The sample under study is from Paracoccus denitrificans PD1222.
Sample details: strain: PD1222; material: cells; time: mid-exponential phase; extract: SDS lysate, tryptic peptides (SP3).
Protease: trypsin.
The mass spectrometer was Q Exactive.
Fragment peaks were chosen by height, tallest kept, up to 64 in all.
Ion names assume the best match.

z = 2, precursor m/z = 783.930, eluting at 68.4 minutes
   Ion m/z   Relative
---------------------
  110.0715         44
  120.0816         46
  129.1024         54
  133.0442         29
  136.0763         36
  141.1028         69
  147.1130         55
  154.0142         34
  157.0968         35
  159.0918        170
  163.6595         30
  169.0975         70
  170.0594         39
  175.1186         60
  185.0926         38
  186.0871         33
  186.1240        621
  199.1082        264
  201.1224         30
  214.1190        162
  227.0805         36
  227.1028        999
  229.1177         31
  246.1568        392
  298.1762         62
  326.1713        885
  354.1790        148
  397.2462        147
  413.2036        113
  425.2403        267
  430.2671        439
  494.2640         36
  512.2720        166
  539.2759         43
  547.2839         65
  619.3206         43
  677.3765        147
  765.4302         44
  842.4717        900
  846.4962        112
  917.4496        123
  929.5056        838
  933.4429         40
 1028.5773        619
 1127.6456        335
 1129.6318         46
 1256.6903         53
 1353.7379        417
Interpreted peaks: 175.1186 is y1, 246.1568 is y2, 547.2839 is y5, 842.4717 is y8, 929.5056 is y9, 1028.5773 is y10, 1127.6456 is y11, 1256.6903 is y12, 1353.7379 is y13, 677.3765 is y13(2+), 214.1190 is b2, 539.2759 is b5, 186.1240 is a2, 157.0968 is internal SP-CO, 185.0926 is internal SP, 199.1082 is internal PE-CO, 201.1224 is internal EV-CO, 227.1028 is internal PE, 229.1177 is internal EV, 326.1713 is internal VPE, 425.2403 is internal VPEV, 512.2720 is internal PEVVS
Proposed peptide: NVPEVVSPVVSVDAR
P(correct): 99%
Modifications: none | Formula: C68H115N19O23 | Monoisotopic mass: 1565.8413 Da | Intensity explained: 78% | Protein match: Ribonuclease E (rne, A1B6A5) | Protein positions: 614-628 | Order not shown by the fragments: N1-V2, P8-V10, S11-D13